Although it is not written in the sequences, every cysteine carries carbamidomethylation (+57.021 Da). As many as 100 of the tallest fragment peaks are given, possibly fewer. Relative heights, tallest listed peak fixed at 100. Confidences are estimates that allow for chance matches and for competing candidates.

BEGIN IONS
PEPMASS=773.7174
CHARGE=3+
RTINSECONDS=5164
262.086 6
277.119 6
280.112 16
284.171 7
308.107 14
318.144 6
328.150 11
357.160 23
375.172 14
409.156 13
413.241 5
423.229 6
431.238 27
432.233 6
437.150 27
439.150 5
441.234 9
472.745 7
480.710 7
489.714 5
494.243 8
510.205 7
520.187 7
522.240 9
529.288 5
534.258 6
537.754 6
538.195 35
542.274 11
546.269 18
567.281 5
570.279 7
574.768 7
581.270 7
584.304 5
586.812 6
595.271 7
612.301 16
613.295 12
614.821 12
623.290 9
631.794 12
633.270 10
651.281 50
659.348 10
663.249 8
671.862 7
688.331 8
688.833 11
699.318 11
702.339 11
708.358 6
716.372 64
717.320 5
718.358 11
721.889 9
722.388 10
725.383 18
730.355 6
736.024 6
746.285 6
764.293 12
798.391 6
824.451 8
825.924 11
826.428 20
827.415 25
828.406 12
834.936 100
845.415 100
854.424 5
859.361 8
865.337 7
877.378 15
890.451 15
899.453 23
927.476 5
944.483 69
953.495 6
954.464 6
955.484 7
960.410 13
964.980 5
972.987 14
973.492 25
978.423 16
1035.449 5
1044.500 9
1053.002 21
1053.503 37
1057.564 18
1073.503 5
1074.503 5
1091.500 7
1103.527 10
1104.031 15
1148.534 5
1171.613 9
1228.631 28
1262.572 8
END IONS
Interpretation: ITCFEPETIGNLVEGLDFHK, 99%
Mods: only the fixed ones
Molecular formula: C104H159N25O33S
Theoretical neutral mass: 2318.1253 Da
Error: +2.2 ppm
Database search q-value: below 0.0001
Residues whose order the peaks leave open: P6-E7, H19-K20
Annotation: 284.171 y2+; 431.238 y3+; 546.269 y4+; 659.348 y5+; 716.372 y6+; 845.415 y7+; 944.483 y8+; 472.745 y8++; 1057.564 y9+; 529.288 y9++; 1171.613 y10+; 1228.631 y11+; 614.821 y11++; 721.889 y13++; 834.936 y15++; 899.453 y16++; 972.987 y17++; 1053.002 y18++; 702.339 y18+++; 1103.527 y19++; 736.024 y19+++; 375.172 b3+; 522.240 b4+; 651.281 b5+; 877.378 b7+; 978.423 b8+; 1091.500 b9+; 1148.534 b10+; 1262.572 b11+; 825.924 y15-H2O++; 826.428 y15-NH3++; 890.451 y16-H2O++; 1044.500 y18-NH3++; 357.160 b3-H2O+; 633.270 b5-H2O+; 859.361 b7-H2O+; 960.410 b8-H2O+; 1073.503 b9-H2O+; 494.243 a4+; 623.290 a5+; 262.086 internal TC; 277.119 internal FE; 280.112 internal CF-CO; 308.107 internal CF; 328.150 internal PET; 409.156 internal TCF; 437.150 internal CFE; 441.234 internal PETI; 538.195 internal TCFE; 612.301 internal PETIGN; 722.388 y13++ iso1; 973.492 y17++ iso1; 1053.503 y18++ iso1; 1074.503 b9-H2O+ iso1; 1104.031 y19++ iso1

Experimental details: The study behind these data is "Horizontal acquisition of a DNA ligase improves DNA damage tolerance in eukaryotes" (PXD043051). The sample was obtained from Adineta vaga. Digestion was done with trypsin. The mass spectrometer was timsTOF Pro.